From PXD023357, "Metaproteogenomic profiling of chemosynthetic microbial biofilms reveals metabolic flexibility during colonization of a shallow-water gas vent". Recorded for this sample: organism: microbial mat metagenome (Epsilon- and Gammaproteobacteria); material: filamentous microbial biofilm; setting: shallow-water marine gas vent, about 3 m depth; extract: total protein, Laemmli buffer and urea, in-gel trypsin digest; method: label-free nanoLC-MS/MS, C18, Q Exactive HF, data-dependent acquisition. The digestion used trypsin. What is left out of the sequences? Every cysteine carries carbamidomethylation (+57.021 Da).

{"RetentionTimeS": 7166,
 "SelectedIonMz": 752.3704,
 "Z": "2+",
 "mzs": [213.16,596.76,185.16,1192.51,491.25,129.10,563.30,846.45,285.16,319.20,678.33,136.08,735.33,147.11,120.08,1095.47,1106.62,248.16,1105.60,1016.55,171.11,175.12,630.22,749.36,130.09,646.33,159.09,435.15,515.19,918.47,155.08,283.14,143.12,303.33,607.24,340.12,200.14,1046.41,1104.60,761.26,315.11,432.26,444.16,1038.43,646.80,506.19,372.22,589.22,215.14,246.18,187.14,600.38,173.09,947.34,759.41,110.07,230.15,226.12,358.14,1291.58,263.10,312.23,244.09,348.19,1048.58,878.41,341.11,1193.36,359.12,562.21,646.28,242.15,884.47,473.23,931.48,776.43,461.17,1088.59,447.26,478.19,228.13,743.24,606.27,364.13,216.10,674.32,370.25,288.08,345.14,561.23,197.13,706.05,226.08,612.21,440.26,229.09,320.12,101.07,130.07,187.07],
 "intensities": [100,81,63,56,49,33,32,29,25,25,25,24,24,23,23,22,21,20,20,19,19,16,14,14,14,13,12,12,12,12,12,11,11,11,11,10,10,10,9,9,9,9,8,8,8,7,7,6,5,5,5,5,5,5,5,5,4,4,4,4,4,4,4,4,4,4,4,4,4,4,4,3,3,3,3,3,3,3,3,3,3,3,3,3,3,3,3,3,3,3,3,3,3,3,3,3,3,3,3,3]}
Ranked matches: {"LVVPGCEAN(+0.98)MWVK": "99%"}
Calculated mass: 1502.7262 Da
Bond coverage: 11 of 12
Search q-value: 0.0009
Measured neutral mass: 1502.726 Da
Order taken from the database: L1-V2
Assignments: 213.16: b2; 596.76: y10^2; 185.16: a2; 1192.51: y10; 129.10: y1-18; 563.30: y4; 678.33: y5; 147.11: y1; 1095.47: y9; 630.22: internal PGCEAN(+0.98); 749.36: y6; 130.09: y1-17; 159.09: W immonium; 515.19: internal PGCEA; 315.11: internal PGC; 432.26: y3; 444.16: internal PGCE; 1038.43: y8; 246.18: y2; 1291.58: y11; 312.23: b3; 878.41: y7